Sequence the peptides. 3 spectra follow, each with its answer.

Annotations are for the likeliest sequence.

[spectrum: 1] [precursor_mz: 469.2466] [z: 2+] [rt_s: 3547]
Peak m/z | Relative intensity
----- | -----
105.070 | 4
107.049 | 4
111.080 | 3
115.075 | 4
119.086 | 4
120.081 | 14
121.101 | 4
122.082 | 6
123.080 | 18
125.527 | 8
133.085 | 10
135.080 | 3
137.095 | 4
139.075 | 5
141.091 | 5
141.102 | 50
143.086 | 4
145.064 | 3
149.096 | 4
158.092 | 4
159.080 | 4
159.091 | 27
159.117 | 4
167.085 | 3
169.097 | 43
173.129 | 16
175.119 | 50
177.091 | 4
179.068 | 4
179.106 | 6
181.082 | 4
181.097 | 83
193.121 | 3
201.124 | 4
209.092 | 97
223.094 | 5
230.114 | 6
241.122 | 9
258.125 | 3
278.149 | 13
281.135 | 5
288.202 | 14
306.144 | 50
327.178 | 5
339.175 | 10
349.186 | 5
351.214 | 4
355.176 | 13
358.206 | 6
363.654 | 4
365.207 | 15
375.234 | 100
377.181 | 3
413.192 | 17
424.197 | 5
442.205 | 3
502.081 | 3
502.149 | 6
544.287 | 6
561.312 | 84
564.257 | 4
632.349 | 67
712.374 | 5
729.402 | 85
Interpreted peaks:
ion	m/z
y1	175.12
y2	288.20
y3	375.23
y4	561.31
y5	632.35
y6	729.40
y6^2	365.21
b2	209.09
b3	306.14
b4	377.18
y1-NH3	158.09
y3-NH3	358.21
y4-NH3	544.29
y6-NH3	712.37
a2	181.10
a3	278.15
a4	349.19
internal PA-CO	141.10
internal PA	169.10
internal SI-CO	173.13
internal SI	201.12
internal AW	258.13
internal PAW	355.18
internal PAWS	442.21
imm. W	159.09
Candidates:
1. (pyro)-QPPAWSIR [near certain]
Chemical formula: C44H64N12O11; Cleavages seen: 6 of 7; Source protein: Selenoprotein P (SELENOP, P49908)

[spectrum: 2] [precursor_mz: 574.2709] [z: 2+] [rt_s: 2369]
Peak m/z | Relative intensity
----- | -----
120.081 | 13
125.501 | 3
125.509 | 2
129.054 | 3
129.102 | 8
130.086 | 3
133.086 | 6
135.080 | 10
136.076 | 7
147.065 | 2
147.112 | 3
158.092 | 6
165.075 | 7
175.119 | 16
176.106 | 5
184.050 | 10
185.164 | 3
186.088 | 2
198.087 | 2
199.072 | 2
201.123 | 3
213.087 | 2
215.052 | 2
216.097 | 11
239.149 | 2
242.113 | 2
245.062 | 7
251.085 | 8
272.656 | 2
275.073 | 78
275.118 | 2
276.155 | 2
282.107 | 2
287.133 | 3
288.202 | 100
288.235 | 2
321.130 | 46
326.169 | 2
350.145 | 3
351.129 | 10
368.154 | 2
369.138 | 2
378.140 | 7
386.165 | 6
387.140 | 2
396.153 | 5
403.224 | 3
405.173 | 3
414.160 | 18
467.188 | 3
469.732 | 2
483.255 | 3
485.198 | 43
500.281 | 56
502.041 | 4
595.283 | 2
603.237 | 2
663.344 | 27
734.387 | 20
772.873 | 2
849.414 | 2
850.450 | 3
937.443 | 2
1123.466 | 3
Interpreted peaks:
ion	m/z
y1	175.12
y2	288.20
y3	403.22
y4	500.28
y5	663.34
y6	734.39
b2	199.07
b4	414.16
b5	485.20
y1-NH3	158.09
y4-NH3	483.26
b3-H2O	282.11
b4-H2O	396.15
b5-H2O	467.19
a4	386.17
internal NA	186.09
internal TN-H2O	198.09
internal PD	213.09
internal TN	216.10
internal TNA	287.13
internal PDL	326.17
imm. Y	136.08
Candidates:
1. (pyro)-QSTNAYPDLR [near certain]
Chemical formula: C49H74N14O18; Cleavages seen: 7 of 9; Source protein: Vitamin K-dependent protein S (PROS1, P07225)

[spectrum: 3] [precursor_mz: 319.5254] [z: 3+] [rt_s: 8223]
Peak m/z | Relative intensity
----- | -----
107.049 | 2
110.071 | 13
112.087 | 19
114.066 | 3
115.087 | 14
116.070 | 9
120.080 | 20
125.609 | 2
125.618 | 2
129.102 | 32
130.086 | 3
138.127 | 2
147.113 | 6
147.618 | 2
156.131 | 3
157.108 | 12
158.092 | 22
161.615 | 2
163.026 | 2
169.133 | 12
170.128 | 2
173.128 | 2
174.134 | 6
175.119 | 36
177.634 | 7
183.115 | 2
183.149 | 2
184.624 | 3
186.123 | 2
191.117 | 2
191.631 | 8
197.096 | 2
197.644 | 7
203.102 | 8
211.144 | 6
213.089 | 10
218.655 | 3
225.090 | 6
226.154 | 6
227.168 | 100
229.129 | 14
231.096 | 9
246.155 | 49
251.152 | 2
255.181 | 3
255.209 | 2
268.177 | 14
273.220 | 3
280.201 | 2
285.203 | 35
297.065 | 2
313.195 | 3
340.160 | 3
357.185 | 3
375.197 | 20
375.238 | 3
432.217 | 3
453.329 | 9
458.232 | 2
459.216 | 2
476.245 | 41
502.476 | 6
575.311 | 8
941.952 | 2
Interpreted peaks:
ion	m/z
y1	175.12
y2	246.16
y3	375.20
y4	476.25
y5	575.31
b2	285.20
b3^2	191.63
y1-H2O	157.11
y1-NH3	158.09
y2-NH3	229.13
y3-H2O	357.19
y4-H2O	458.23
y4-NH3	459.22
b2-NH3	268.18
b3-NH3^2	183.12
imm. R-NH3	112.09
Candidates:
1. RKPVTEAR [near certain]
Chemical formula: C40H73N15O12; Cleavages seen: 6 of 7; Source protein: Lactotransferrin (LTF, P02788)

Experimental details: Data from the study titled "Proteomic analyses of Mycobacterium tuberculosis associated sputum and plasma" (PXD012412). The study's record names Mycobacterium tuberculosis and Homo sapiens. Proteomic survey of sputum and blood plasma from people with active tuberculosis, latent tuberculosis and healthy individuals, aiming to find biomarkers that distinguish infection outcomes. Proteins digested by filter-aided sample preparation (FASP) with trypsin; shotgun LC-MS/MS on an Ultimate 3000 nano-LC coupled to a Q Exactive mass spectrometer, data-dependent acquisition. Proteins were proteolysed with trypsin. The fragmentation method was HCD, and the measurements were made on Q Exactive.